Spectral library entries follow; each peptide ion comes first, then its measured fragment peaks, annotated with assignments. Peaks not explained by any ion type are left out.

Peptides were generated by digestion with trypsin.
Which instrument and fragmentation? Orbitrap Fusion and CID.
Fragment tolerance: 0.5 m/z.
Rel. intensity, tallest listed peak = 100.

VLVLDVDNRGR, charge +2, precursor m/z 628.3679
> (185.07, 9) a(2)
> (213.04, 22) b(2)
> (232.26, 5) y(2)
> (312.22, 21) b(3)
> (358.59, 53) y(6)++
> (425.26, 7) b(4)
> (472.88, 9) y(8)++
> (485.22, 17) y(4)-NH3
> (502.34, 100) y(4)
> (503.32, 17) y(4) 13C
> (522.35, 27) b(5)-H2O or y(9)++
> (540.40, 15) b(5)
> (578.94, 10) y(10)++
> (619.23, 25) p-H2O++
> (639.34, 7) b(6)
> (698.45, 5) y(6)-H2O
> (716.37, 18) y(6)
> (717.37, 5) y(6) 13C
> (754.43, 19) b(7)
> (755.52, 11) b(7) 13C
> (813.42, 5) y(7)-H2O
> (831.47, 8) y(7)
> (944.51, 5) y(8)
> (1081.59, 7) b(10)
Reliability: 0.99

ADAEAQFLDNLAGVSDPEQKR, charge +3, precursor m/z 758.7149
> (369.27, 8) b(4)-H2O
> (387.11, 6) b(4)
> (458.18, 9) b(5)
> (586.29, 14) b(6)
> (657.36, 18) y(5) or y(12)++
> (715.33, 17) b(7)-H2O or y(13)++
> (771.42, 20) y(14)++
> (844.94, 55) y(15)++
> (859.55, 8) y(7)
> (909.17, 50) y(16)++
> (944.71, 100) y(17)++
> (1009.16, 11) y(18)++
> (1044.78, 9) y(19)++
Reliability: 0.99

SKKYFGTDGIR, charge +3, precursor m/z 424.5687
> (175.05, 23) y(1)
> (216.18, 7) b(2)
> (288.18, 11) y(2)
> (327.78, 9) b(5)++
> (344.28, 12) b(3)
> (345.18, 53) y(3)
> (374.15, 7) y(7)-H2O++
> (406.93, 50) b(7)++
> (418.76, 100) p-H2O+++
> (460.29, 48) y(4)
> (461.25, 9) y(4) 13C
> (464.25, 14) b(8)++
> (507.14, 11) b(4)
> (528.96, 52) y(9)++
> (549.24, 8) b(10)++
> (561.33, 12) y(5)
> (592.93, 15) y(10)++
> (618.32, 21) y(6)
> (619.38, 8) y(6) 13C
> (711.35, 9) b(6)
Reliability: 0.99